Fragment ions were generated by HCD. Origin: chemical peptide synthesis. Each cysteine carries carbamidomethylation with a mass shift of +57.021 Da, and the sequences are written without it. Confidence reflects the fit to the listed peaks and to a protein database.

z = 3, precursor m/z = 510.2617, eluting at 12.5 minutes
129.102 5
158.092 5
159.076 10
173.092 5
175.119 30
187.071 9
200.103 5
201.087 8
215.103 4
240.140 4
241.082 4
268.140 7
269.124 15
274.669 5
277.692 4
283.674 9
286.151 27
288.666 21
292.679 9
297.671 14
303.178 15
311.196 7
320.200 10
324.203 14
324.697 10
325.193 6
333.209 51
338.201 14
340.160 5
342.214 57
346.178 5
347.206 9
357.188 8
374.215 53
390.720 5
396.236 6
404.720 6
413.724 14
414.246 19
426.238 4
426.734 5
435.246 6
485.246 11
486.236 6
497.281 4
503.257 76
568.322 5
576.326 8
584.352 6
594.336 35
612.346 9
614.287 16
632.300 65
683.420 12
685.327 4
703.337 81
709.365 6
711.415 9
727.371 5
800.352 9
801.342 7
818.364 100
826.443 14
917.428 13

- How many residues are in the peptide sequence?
  Its length is 13 residues.

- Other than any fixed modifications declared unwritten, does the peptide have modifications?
  None to report.

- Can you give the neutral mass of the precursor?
  Multiplying (m/z − 1.00728) by 3 gives a neutral mass of 1527.763 Da.

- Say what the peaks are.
  175.119 y1 +R; 303.178 y2 +Q; 374.215 y3 +A; 503.257 y4 +E; 632.300 y5 +E; 703.337 y6 +A; 818.364 y7 +D; 917.428 y8 +V; 286.151 b2 +ER; 414.246 b3 +K; 612.346 b5 +PT; 711.415 b6 +V; 826.443 b7 +D; 413.724 b7^2; 158.092 y1-NH3; 357.188 y3-NH3; 485.246 y4-H2O; 486.236 y4-NH3; 614.287 y5-H2O; 685.327 y6-H2O; 800.352 y7-H2O; 801.342 y7-NH3; 268.140 b2-H2O; 269.124 b2-NH3; 396.236 b3-H2O; 594.336 b5-H2O; 297.671 b5-H2O^2; 347.206 b6-H2O^2; 404.720 b7-H2O^2; 584.352 a5; 683.420 a6; 159.076 int. DA-CO; 173.092 int. AE-CO; 187.071 int. DA; 200.103 int. AQ; 201.087 int. AE; 215.103 int. VD

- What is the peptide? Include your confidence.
  ERKPTVDAEEAQR (99%)